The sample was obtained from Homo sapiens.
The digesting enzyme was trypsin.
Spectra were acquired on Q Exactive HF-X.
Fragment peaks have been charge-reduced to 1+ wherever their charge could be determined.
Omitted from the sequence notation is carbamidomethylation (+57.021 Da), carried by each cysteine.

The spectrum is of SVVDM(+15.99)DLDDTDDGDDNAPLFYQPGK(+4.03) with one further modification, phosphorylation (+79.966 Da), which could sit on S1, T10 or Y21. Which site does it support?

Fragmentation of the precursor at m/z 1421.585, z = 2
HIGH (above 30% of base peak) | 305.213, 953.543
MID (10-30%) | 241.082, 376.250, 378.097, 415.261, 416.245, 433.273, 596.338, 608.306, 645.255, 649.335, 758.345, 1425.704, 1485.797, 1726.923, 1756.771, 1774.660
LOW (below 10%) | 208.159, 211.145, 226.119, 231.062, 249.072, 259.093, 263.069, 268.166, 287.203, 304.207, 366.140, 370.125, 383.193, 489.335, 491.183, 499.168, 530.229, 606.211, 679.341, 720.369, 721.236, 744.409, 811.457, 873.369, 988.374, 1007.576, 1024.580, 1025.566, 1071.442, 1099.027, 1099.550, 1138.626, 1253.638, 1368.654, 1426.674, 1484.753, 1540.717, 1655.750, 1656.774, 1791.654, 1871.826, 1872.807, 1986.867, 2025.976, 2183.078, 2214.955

Agreement with y16 at 1756.771, y17 at 1871.826 and y18 at 1986.867 is found for S1 but not for T10. y5 at 596.338, y8 at 953.543 and y16 at 1756.771 can be explained by S1 but not by Y21. The residue carrying it is S1: S(+79.97)VVDM(+15.99)DLDDTDDGDDNAPLFYQPGK(+4.03).

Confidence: 0.99
Annotation:
208.159 y2
305.213 y3
433.273 y4
596.338 y5
953.543 y8
1024.580 y9
1138.626 y10
1253.638 y11
1368.654 y12
1425.704 y13
1540.717 y14
1655.750 y15
1756.771 y16
1871.826 y17
1986.867 y18
2214.955 y20
366.140 b3
287.203 y3-18
415.261 y4-18
416.245 y4-17
268.166 b3-98
383.193 b4-98
530.229 b5-98
645.255 b6-98
758.345 b7-98
873.369 b8-98
988.374 b9-98
1791.654 b17-98
211.145 internal PL
226.119 internal QP
231.062 internal DD
263.069 internal DM(+15.99)
378.097 internal DM(+15.99)D
491.183 internal DM(+15.99)DL
649.335 internal PLFYQ